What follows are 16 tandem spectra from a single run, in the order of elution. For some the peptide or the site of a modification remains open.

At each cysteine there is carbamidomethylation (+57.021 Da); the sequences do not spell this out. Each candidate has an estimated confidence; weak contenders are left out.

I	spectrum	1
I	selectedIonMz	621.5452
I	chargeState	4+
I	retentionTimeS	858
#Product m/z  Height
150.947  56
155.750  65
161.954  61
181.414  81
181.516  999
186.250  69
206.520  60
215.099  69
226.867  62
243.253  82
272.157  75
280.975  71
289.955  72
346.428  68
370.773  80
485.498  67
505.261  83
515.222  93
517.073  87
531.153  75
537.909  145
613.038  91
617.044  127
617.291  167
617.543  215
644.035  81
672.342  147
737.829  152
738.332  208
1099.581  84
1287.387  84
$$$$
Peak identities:
617.543 prec-NH3^4+ isotope
738.332 b13^2+ isotope
617.291 prec-NH3^4+
737.829 b13^2+
672.342 y6
537.909 b14^3+
617.044 prec-H2O^4+
515.222 b4
505.261 y9^2+
Sequences that fit:
1) RQDDDRVAQSSSEHSLNQSPAR | 60%
2) something unlisted | 40%
Precursor neutral mass: 2482.152 Da

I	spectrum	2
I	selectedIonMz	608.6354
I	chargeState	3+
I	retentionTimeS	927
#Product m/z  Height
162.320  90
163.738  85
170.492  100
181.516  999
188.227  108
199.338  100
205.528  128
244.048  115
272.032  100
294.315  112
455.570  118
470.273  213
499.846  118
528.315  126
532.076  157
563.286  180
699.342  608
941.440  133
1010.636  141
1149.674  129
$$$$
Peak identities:
699.342 y7
470.273 y4
563.286 b14^2+
941.440 y11
528.315 b5
Sequences that fit:
1) NKLATPSGGGGGGAGGDTPPR | 60%
2) something unlisted | 40%
Precursor neutral mass: 1822.884 Da

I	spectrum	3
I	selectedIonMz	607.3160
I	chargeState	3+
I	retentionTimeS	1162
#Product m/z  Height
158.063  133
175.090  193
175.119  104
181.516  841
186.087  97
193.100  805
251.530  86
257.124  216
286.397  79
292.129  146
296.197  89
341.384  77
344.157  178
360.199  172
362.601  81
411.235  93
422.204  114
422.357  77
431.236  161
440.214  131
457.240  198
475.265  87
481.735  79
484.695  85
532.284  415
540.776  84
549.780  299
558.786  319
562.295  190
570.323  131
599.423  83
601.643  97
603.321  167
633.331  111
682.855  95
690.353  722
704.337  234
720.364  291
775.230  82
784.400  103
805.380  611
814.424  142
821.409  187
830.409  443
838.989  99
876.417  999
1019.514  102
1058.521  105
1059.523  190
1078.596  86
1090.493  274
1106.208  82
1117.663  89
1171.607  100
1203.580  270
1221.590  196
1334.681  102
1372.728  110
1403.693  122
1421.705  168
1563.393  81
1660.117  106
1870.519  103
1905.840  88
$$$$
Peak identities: no assignments
Sequences that fit: no reliable match
Precursor neutral mass: 1818.926 Da
Part of the spectrum fits: AAYQAAGAPPTTSASTAQR, 3+, precursor 607.30. Ions: y1 175.119, y4 475.265, y5 562.295, y6 633.331, b8 704.337, y7 720.364, y8 821.409, y10 1019.514

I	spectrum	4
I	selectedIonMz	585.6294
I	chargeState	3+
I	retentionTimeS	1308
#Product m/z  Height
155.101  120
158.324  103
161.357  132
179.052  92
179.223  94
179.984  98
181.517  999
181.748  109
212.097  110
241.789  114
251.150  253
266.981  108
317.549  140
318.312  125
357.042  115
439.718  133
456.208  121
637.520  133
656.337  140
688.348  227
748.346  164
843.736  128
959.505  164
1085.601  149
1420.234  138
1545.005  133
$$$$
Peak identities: no assignments
Sequences that fit: no confident match
Precursor neutral mass: 1753.866 Da

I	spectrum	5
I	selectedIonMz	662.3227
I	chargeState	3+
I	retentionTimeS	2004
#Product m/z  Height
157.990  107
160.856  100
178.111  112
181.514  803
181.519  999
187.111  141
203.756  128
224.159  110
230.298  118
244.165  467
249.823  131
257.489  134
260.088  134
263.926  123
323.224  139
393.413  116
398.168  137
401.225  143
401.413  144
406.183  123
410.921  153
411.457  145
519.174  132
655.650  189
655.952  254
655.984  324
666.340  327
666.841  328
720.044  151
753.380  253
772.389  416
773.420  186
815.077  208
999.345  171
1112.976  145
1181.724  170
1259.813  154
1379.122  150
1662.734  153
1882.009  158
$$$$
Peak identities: no assignments
Sequences that fit: no peptide assigned
Precursor neutral mass: 1983.946 Da

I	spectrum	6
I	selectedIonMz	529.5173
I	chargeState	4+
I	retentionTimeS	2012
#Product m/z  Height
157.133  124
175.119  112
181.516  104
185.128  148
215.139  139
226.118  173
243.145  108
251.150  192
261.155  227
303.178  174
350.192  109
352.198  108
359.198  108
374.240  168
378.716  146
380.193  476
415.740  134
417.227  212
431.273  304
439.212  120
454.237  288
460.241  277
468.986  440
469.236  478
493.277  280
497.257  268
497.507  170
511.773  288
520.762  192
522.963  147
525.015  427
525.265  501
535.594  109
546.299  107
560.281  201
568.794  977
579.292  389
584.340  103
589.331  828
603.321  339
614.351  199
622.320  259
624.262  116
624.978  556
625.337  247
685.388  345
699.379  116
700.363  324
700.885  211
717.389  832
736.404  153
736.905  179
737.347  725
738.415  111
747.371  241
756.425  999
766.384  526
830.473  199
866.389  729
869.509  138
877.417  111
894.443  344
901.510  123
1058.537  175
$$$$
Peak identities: no assignments
Sequences that fit: unidentified
Precursor neutral mass: 2114.040 Da
Part of the spectrum fits: ATKAELAALQSQLGGK, 3+, precursor 529.30. Ions: y3 261.155, y4 374.240, y6 589.331, b6 614.351, b7 685.388, y7 717.389, b8 756.425, y8 830.473, b9 869.509, y9 901.510

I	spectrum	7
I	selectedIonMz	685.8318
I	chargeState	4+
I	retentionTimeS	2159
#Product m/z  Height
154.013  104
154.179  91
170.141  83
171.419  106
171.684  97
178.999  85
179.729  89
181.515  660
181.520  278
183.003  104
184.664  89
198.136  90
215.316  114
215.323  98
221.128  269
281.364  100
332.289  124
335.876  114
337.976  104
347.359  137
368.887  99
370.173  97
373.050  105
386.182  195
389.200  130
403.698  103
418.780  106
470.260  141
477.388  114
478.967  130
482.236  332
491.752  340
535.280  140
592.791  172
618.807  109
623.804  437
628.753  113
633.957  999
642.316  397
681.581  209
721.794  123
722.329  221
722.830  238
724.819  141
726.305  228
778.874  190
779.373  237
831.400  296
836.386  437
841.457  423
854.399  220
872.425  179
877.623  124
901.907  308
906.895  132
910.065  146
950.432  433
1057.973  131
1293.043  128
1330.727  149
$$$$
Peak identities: no assignments
Sequences that fit: not identified
Precursor neutral mass: 2739.298 Da

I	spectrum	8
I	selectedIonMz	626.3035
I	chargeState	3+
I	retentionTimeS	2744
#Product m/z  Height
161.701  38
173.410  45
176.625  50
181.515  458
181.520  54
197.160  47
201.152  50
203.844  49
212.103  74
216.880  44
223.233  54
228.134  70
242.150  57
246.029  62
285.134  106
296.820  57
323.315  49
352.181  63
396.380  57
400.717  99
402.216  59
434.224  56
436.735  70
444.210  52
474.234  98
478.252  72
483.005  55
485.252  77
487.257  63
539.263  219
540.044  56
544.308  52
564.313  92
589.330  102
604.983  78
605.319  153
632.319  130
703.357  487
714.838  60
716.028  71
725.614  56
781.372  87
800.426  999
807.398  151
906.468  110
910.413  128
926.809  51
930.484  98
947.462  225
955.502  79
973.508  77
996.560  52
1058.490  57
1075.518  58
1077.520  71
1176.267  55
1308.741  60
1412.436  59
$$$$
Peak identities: no assignments
Sequences that fit: none found
Precursor neutral mass: 1875.889 Da

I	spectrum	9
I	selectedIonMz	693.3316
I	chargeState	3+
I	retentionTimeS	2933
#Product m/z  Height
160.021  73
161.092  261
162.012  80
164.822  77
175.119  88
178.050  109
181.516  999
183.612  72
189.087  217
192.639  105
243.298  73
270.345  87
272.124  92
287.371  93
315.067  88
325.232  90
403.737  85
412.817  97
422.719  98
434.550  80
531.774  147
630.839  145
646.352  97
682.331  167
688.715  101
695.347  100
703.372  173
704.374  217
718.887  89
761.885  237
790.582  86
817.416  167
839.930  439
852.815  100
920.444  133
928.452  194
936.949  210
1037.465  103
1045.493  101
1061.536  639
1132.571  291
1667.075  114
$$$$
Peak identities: no assignments
Sequences that fit: unassigned
Precursor neutral mass: 2076.973 Da

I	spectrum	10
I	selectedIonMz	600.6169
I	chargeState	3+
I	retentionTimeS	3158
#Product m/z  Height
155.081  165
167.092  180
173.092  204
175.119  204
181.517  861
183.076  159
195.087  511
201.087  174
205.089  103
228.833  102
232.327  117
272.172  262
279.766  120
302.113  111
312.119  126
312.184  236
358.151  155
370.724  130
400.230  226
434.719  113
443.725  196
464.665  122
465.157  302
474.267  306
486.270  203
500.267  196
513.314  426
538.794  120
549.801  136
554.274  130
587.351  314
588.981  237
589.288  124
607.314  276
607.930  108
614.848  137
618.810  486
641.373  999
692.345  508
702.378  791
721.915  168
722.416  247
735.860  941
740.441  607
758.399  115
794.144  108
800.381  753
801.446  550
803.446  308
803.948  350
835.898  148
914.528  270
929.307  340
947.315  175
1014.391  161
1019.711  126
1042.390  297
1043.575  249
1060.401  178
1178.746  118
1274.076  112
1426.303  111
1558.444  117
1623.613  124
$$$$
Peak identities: no assignments
Sequences that fit: unknown
Precursor neutral mass: 1798.829 Da
Part of the spectrum fits: GHYTIGKEIVDLALDR, 3+, precursor 600.66. Ions: y1 175.119, b2 195.087, b3 358.151, y4 474.267, y5 587.351, y6 702.378, y7 801.446, y8 914.528, y9 1043.575

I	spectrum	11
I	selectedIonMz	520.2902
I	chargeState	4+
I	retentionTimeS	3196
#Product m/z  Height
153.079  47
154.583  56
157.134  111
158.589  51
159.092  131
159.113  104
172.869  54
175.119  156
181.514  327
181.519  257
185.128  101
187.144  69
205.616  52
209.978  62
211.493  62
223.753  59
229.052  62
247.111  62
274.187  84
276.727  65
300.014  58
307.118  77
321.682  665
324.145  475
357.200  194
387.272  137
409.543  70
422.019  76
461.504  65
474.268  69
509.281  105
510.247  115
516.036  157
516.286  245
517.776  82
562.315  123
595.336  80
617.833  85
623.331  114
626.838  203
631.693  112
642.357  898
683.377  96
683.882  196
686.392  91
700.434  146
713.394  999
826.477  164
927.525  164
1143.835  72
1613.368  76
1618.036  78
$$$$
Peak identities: no assignments
Sequences that fit: no reliable match
Precursor neutral mass: 2077.132 Da

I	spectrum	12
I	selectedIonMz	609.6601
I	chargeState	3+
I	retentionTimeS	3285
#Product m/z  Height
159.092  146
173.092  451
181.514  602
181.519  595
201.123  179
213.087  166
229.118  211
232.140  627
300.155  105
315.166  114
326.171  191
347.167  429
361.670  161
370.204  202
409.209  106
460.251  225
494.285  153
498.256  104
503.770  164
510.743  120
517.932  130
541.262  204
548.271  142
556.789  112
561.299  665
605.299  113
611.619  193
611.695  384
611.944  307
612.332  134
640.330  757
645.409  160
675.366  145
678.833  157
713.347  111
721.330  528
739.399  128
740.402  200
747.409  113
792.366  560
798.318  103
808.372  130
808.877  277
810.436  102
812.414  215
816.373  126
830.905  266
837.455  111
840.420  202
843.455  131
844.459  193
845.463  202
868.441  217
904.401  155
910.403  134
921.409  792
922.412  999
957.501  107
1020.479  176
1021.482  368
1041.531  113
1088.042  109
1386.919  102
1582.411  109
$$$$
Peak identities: no assignments
Sequences that fit: no confident match
Precursor neutral mass: 1825.958 Da

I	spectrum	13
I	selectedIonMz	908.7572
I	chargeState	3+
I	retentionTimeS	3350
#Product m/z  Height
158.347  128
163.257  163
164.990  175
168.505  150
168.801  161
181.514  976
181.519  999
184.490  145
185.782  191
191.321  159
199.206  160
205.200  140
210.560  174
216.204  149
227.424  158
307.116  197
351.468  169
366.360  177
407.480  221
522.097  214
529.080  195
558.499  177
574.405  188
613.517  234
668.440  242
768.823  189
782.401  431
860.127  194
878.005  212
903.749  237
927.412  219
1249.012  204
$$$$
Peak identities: no assignments
Sequences that fit: unassigned
Precursor neutral mass: 2723.250 Da

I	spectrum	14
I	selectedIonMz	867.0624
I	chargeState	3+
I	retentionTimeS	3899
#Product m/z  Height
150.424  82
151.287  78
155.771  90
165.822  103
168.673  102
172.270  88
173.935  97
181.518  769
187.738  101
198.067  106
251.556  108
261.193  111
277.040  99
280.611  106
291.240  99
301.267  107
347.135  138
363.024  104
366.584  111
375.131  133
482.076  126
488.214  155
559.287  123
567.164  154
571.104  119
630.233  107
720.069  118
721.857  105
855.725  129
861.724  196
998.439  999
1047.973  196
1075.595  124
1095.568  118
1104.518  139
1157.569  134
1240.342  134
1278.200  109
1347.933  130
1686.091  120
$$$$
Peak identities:
998.439 y17^2+
1047.973 y18^2+
488.214 b5-NH3
1104.518 y19^2+
347.135 int. QMS
375.131 b4-NH3
Sequences that fit:
1) GNGYLVPMEGYWHSSPFSPQMSK | 60%
2) something unlisted | 40%
Precursor neutral mass: 2598.165 Da

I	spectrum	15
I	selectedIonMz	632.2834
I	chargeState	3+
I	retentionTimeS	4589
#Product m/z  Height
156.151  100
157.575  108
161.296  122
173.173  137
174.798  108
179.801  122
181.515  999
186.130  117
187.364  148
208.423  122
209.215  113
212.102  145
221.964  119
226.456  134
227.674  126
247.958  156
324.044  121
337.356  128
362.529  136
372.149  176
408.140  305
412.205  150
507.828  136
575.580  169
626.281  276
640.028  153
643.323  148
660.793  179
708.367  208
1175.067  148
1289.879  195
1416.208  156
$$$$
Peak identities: no assignments
Sequences that fit: unidentified
Precursor neutral mass: 1893.828 Da

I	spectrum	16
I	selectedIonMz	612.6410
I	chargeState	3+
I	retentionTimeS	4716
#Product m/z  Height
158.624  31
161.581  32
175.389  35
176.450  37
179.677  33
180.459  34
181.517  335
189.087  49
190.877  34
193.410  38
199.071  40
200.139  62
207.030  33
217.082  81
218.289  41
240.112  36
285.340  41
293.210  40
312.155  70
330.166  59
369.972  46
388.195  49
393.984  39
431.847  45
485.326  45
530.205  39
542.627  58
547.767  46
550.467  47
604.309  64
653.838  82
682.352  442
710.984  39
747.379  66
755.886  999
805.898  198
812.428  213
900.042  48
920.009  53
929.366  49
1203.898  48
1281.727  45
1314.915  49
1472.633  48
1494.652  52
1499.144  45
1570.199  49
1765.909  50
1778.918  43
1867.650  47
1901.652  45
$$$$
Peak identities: no assignments
Sequences that fit: unassigned
Precursor neutral mass: 1834.901 Da

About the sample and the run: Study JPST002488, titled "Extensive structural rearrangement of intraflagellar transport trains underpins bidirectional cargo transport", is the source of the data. Taxonomy: Chlamydomonas reinhardtii. Deciliated cilia cross-linked in situ with 1 mM DSSO, acetone precipitated, reduced, alkylated, digested with trypsin/LysC, C18 desalted, fractionated by Superdex 30 size exclusion chromatography; Orbitrap Eclipse LC-MS with FAIMS at several compensation voltages. The sample: strain: CC-4422 (dhc1b-3, mt+); genotype: dhc1b-3 temperature-sensitive dynein-2 heavy chain mutant; material: cilia; treatment: 34 °C for 10 hours, in situ DSSO cross-linking; medium: Tris-acetate-phosphate (TAP); extract: DSSO cross-linked peptides, size exclusion chromatography fraction; fraction: SEC C4. Cleaved with trypsin. The peptides were measured on Orbitrap Eclipse.